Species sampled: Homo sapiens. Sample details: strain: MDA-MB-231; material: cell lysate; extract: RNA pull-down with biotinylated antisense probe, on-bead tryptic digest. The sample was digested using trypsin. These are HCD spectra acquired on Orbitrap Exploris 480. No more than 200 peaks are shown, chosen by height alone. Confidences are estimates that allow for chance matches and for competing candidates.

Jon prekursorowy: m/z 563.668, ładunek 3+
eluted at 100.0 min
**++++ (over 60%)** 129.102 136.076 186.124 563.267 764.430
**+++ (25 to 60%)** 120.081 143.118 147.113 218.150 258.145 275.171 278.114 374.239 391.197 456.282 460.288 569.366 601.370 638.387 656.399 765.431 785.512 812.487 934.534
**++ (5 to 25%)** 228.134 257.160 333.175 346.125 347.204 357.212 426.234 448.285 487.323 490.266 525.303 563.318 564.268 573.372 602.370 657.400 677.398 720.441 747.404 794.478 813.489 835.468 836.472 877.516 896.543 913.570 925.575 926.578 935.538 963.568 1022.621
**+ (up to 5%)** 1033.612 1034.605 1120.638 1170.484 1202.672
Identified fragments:
ion	m/z
y1 +K	147.113
y2 +Q	275.171
y3 +V	374.239
y4 +L	487.323
y5 +N	601.370
y6 +Y	764.430
y7 +I	877.516
y8 +G	934.534
y9 +V	1033.612
y10 +S	1120.638
b3 +KDI	357.212
b4 +V	456.282
b5 +I	569.366
b6 +S	656.399
b8 +VG	812.487
b9 +I	925.575
b11 +YN	1202.672
y1-H2O	129.102
y2-H2O	257.160
y2-NH3	258.145
y6-NH3	747.404
b6-H2O	638.387
b8-H2O	794.478
internal-NL	228.134
internal-YN	278.114
internal-IYN	391.197
internal-YNLV	490.266
immonium Y	136.076
y5 13C	602.370
b6 13C	657.400
y6 13C	765.431
b8 13C	813.489
b9 13C	926.578
y8 13C	935.538
Peptide matches:
1) KDIVISVGIYNLVQK, 99%
PTMs: none; Chemical formula: C78H133N19O22; Calculated monoisotopic mass: 1687.9873 Da; Explained intensity: 62%; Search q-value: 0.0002; Taxon: Homo sapiens; Measured neutral mass: 1687.982 Da; Specificity: one end was not made by the enzyme; Order not fixed by the main ion series: K1-I3